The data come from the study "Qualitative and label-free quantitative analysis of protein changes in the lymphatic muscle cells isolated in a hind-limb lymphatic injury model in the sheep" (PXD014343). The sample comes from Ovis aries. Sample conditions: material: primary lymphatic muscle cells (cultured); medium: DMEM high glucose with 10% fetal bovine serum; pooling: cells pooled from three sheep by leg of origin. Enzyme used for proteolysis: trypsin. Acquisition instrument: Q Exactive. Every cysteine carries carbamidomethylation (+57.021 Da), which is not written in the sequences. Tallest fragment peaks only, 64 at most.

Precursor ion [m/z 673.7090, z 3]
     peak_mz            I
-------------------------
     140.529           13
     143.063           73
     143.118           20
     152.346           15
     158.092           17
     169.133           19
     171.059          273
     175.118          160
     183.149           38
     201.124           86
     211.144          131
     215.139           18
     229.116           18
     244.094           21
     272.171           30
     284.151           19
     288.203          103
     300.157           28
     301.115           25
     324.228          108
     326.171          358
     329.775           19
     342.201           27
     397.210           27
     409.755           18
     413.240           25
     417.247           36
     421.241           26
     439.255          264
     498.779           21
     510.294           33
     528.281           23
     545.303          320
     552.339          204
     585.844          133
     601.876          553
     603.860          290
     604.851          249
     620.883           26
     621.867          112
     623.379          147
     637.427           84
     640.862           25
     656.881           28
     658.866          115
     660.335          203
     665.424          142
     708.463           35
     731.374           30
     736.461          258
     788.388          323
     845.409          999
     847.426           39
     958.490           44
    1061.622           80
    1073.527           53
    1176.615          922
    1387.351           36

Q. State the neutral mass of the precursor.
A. The neutral mass is 2018.105 Da, from (m/z − 1.00728) × 3.

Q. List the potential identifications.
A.
1. LPILDIAPLDIGGADQEIR: confident, 98%

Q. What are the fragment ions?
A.
m/z 158.092: y1-NH3
m/z 175.118: y1
m/z 183.149: a2
m/z 201.124: internal-LD-CO
m/z 211.144: b2
m/z 229.116: internal-LD
m/z 244.094: internal-DQ
m/z 288.203: y2
m/z 300.157: internal-DIA
m/z 301.115: internal-GGAD
m/z 324.228: b3
m/z 326.171: internal-PLD
m/z 342.201: internal-ILD
m/z 397.210: internal-DIAP
m/z 413.240: internal-LDIA
m/z 417.247: y3
m/z 439.255: internal-PILD
m/z 528.281: y4-NH3
m/z 545.303: y4
m/z 552.339: b5
m/z 623.379: internal-PILDIA
m/z 637.427: a6
m/z 660.335: y5
m/z 665.424: b6
m/z 708.463: a7
m/z 731.374: y6
m/z 736.461: b7
m/z 788.388: y7
m/z 845.409: y8
m/z 958.490: y9
m/z 1061.622: b10
m/z 1073.527: y10

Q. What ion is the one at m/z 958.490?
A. The identity of the m/z 958.490 peak is y9: the last 9 residues (IGGADQEIR), charge 1+.

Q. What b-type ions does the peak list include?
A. b2, b3, b5, b6, b7 and b10.

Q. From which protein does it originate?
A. Fibrillar collagen NC1 domain-containing protein (JEQ12_015331, A0A836AIB3), residues 1354 to 1372; the same sequence is also encoded elsewhere (other genes: 1).

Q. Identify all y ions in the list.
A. y1, y2, y3, y4, y5, y6, y7, y8, y9 and y10.